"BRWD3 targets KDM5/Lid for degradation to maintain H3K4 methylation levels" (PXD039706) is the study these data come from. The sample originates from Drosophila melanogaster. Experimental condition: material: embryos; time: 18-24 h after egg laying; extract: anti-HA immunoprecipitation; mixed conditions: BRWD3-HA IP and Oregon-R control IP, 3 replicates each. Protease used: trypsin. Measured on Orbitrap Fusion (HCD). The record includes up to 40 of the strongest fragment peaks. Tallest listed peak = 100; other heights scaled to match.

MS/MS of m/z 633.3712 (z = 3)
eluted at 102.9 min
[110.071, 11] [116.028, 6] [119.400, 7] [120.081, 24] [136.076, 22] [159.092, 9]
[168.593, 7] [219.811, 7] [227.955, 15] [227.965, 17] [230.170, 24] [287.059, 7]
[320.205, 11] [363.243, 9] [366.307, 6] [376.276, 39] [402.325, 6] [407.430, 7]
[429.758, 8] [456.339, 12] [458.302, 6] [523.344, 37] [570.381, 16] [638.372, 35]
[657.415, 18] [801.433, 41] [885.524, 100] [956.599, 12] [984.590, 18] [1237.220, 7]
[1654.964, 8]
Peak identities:
* 376.276 = y1 +K(tmt)
* 523.344 = y2 +F
* 638.372 = y3 +D
* 801.433 = y4 +Y
* 456.339 = b2 +(tmt)-LL
* 570.381 = b3 +N
* 657.415 = b4 +S
* 885.524 = b6 +LD
* 984.590 = b7 +V
* 956.599 = a7
* 120.081 = Imm-F
* 136.076 = Imm-Y
* 230.170 = whole tag
Putative peptide: (tmt)-LLNSLDVIYDFK(tmt)
Probability correct: 99%
Modifications: a TMT 6/10/11-plex tag on the N-terminus and a TMT 6/10/11-plex tag on K12
Precursor error: -2.6 ppm
Matched intensity: 72%
Cleavages seen: 9 of 11
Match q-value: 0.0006
Taxon: Drosophila melanogaster
Observed mass: 1897.092 Da
Stretches of unproven order: L1-L2, L5-D6